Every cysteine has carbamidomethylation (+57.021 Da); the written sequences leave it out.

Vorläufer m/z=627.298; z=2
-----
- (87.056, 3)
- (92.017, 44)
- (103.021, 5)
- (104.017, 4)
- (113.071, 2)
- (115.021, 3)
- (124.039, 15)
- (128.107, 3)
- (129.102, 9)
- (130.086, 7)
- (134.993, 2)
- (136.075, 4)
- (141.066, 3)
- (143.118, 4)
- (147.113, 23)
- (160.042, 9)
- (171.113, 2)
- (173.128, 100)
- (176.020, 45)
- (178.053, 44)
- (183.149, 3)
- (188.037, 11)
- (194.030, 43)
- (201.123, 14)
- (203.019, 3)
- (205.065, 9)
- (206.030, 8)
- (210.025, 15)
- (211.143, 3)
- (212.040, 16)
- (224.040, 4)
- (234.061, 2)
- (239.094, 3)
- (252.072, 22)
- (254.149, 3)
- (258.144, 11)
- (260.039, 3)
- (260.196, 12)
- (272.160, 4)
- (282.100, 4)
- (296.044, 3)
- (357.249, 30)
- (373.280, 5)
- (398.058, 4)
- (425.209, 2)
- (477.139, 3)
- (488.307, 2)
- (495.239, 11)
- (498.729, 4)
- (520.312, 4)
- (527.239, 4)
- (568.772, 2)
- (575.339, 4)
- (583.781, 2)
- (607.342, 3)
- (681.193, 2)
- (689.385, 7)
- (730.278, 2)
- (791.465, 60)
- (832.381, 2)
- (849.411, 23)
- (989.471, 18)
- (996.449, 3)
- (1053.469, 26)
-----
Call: SIGM[+15.9949]CNSDILK, 0.99
Mods: oxidation on M4
Theoretical neutral mass: 1252.5792 Da
Share of listed intensity explained: 40%
Source protein: Transcription termination factor MTERF9, chloroplastic (MTERF9, Q9FM80)
Species: Arabidopsis thaliana
Precursor neutral mass: 1252.581 Da
Order not fixed by the main ion series: none
Labelled peaks:
-----
- (87.056, 3) = immonium N
- (92.017, 44) = unassigned
- (103.021, 5) = unassigned
- (104.017, 4) = unassigned
- (113.071, 2) = unassigned
- (115.021, 3) = unassigned
- (124.039, 15) = unassigned
- (128.107, 3) = unassigned
- (129.102, 9) = y1-H2O
- (130.086, 7) = y1-NH3
- (134.993, 2) = unassigned
- (136.075, 4) = unassigned
- (141.066, 3) = unassigned
- (143.118, 4) = unassigned
- (147.113, 23) = y1
- (160.042, 9) = unassigned
- (171.113, 2) = unassigned
- (173.128, 100) = a2
- (176.020, 45) = unassigned
- (178.053, 44) = unassigned
- (183.149, 3) = unassigned
- (188.037, 11) = unassigned
- (194.030, 43) = unassigned
- (201.123, 14) = b2
- (203.019, 3) = unassigned
- (205.065, 9) = unassigned
- (206.030, 8) = unassigned
- (210.025, 15) = unassigned
- (211.143, 3) = unassigned
- (212.040, 16) = unassigned
- (224.040, 4) = unassigned
- (234.061, 2) = unassigned
- (239.094, 3) = unassigned
- (252.072, 22) = unassigned
- (254.149, 3) = unassigned
- (258.144, 11) = b3
- (260.039, 3) = unassigned
- (260.196, 12) = y2
- (272.160, 4) = unassigned
- (282.100, 4) = unassigned
- (296.044, 3) = unassigned
- (357.249, 30) = unassigned
- (373.280, 5) = y3
- (398.058, 4) = unassigned
- (425.209, 2) = y7^2
- (477.139, 3) = int. CNSD
- (488.307, 2) = y4
- (495.239, 11) = y9-CH4SO^2
- (498.729, 4) = y8^2
- (520.312, 4) = unassigned
- (527.239, 4) = y9^2
- (568.772, 2) = unassigned
- (575.339, 4) = y5
- (583.781, 2) = y10^2
- (607.342, 3) = unassigned
- (681.193, 2) = unassigned
- (689.385, 7) = y6
- (730.278, 2) = unassigned
- (791.465, 60) = unassigned
- (832.381, 2) = y7-NH3
- (849.411, 23) = y7
- (989.471, 18) = y9-CH4SO
- (996.449, 3) = y8
- (1053.469, 26) = y9
-----

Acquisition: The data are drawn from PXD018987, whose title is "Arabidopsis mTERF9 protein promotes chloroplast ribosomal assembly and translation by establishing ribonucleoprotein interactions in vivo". The specimen is from Arabidopsis thaliana. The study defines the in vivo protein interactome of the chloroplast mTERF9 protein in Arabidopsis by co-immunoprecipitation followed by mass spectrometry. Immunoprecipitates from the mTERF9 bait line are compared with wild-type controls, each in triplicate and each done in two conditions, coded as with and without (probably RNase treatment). The data come from Q Exactive.